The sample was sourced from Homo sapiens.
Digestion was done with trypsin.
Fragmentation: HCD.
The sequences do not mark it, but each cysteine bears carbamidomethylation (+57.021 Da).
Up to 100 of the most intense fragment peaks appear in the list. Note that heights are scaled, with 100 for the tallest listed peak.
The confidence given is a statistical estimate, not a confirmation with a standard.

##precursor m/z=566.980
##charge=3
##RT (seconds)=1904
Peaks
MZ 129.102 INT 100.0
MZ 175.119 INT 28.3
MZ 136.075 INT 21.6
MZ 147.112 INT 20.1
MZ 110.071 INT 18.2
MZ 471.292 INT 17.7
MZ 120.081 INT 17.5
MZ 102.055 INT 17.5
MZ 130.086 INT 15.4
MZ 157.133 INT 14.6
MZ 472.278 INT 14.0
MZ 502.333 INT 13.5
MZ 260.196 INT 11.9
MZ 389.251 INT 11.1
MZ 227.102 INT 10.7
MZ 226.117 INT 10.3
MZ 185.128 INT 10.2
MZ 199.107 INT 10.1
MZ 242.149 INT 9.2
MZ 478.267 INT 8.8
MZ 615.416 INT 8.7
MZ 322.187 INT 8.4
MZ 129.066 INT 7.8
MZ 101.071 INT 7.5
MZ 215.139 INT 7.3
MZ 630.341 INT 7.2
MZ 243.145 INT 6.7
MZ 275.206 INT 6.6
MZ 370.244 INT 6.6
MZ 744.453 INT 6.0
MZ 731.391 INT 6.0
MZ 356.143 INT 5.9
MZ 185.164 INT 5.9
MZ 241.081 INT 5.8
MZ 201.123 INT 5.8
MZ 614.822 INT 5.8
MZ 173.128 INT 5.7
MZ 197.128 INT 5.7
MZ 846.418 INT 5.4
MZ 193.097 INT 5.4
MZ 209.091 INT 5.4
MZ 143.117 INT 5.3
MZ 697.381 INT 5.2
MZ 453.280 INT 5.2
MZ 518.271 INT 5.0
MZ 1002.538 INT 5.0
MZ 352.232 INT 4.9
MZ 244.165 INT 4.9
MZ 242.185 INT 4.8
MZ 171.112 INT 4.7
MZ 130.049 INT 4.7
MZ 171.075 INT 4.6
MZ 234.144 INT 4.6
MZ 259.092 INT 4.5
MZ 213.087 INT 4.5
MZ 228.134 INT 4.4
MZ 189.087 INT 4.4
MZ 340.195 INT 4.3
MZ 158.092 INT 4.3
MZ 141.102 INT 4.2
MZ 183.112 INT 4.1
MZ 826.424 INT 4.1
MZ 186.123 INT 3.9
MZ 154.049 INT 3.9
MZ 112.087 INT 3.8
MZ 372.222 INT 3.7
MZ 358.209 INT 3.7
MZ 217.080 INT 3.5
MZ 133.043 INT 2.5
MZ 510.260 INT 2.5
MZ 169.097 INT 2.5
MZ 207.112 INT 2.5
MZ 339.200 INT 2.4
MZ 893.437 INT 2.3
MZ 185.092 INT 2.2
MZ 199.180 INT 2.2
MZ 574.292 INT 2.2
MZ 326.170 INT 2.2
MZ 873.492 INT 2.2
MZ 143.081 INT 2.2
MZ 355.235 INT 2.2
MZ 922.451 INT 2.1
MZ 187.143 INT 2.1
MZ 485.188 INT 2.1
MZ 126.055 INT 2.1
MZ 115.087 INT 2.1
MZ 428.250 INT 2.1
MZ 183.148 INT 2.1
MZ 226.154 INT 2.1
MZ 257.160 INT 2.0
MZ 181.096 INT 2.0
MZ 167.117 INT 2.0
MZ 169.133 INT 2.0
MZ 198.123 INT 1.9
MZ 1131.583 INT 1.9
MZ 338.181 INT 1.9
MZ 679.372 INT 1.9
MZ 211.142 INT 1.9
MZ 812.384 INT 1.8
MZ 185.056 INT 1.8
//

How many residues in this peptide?
15 residues long.

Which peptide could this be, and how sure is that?
GAKLTPEEEEILNKK, probability 0.99

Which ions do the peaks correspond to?
101.071: a2
102.055: imm E
120.081: b3-H2O++
129.066: b2
129.102: y1-H2O
130.086: y1-NH3
147.112: y1
257.160: b3
275.206: y2
340.195: b7-H2O++
352.232: b4-H2O
356.143: internal PEE
370.244: b4
372.222: y3-NH3
389.251: y3
428.250: y7-H2O++
453.280: b5-H2O
471.292: b5
485.188: internal PEEE
502.333: y4
614.822: y10++
615.416: y5
679.372: b7-H2O
697.381: b7
744.453: y6
826.424: b8
873.492: y7
1002.538: y8
1131.583: y9

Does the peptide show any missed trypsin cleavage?
2, on the C-terminal side of K3 and K14.

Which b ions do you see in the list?
b2, b3, b4, b5, b7 and b8.

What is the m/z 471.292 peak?
Peak at m/z 471.292, assigned b5: the first 5 residues (GAKLT), charge 1+.

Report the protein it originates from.
Small ribosomal subunit protein eS8 (RPS8, P62241), residues 126 to 140.